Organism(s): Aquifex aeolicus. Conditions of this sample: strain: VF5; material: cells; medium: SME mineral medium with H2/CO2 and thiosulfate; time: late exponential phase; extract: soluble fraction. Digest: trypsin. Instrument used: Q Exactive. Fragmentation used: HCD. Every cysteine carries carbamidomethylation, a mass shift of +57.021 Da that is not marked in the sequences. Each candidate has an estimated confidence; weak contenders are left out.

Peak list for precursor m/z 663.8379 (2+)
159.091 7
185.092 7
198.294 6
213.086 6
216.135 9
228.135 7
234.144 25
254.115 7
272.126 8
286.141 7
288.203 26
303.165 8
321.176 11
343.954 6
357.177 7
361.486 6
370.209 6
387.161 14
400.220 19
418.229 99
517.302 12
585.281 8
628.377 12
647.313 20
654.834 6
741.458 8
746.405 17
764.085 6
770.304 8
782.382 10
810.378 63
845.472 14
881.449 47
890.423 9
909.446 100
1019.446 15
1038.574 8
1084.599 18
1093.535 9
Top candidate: RDDFLYVPSSK (near certain, 99%)
Elemental formula: C60H91N15O19
Precursor error: -0.2 ppm
Backbone bonds with an ion: 6 of 10
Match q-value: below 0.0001
Protein: Small ribosomal subunit protein uS8 (rpsH, O67566)
Matched peaks: 185.092 [int(PS)], 216.135 [y2-H2O], 234.144 [y2], 254.115 [int(PSS-H2O)], 272.126 [int(PSS)], 303.165 [y3-H2O], 321.176 [y3], 387.161 [b3], 400.220 [y4-H2O], 418.229 [y4], 517.302 [y5], 647.313 [b5], 654.834 [parent-H2O++], 782.382 [a6], 810.378 [b6], 881.449 [a7], 909.446 [b7], 1093.535 [b9]